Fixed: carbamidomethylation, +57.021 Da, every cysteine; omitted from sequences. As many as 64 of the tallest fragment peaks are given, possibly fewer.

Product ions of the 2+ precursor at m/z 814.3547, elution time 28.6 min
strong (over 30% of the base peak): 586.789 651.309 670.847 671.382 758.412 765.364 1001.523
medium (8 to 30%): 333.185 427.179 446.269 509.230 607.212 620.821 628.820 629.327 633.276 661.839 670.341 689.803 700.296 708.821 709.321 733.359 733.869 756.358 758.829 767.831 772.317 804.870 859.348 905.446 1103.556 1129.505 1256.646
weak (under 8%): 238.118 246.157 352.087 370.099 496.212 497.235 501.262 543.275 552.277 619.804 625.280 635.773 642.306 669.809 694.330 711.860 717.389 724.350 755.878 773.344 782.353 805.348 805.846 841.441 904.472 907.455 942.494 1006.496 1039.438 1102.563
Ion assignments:
- 765.364: p-H3PO4(2+)
- 758.412: y7
- 671.382: y6
- 586.789: y11-H3PO4(2+)
- 651.309: y12-H3PO4(2+)
- 1103.556: y10
- 709.321: y13-H3PO4(2+) isotope
- 333.185: y3
- 700.296: y12(2+)
- 708.821: y13-H3PO4(2+)
- 859.348: b8-H3PO4
- 427.179: b4-H3PO4
- 772.317: b7-H3PO4
- 905.446: y8
- 446.269: y4
- 635.773: y11(2+)
- 782.353: p-CH4SO(2+)
- 805.846: p-NH3(2+)
- 552.277: y10(2+)
- 543.275: y10-H2O(2+)
- 805.348: p-H2O(2+)
- 1006.496: y9
- 942.494: y9-CH4SO
- 625.280: b6-H3PO4
- 246.157: y2
Likeliest peptide: IDES(+79.97)PTM(+15.99)SPQLSAR
Confidence: firm
Mods: phosphorylation on S4 and oxidation on M7 | Formula: C63H107N18O28PS | Calculated monoisotopic mass: 1626.6961 Da | Precursor error: -0.7 ppm | Cleavages seen: 10 of 13 | Protein: Active breakpoint cluster region-related protein (ABR, Q12979) | Organism: Homo sapiens | Termini: one end was not made by the enzyme | Residues the ladder does not order: I1-D2, P9-Q10, A13-R14

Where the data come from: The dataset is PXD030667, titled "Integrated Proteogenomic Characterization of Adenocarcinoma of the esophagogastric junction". The sample material stems from Homo sapiens. Digested with trypsin. The instrument was autoflex.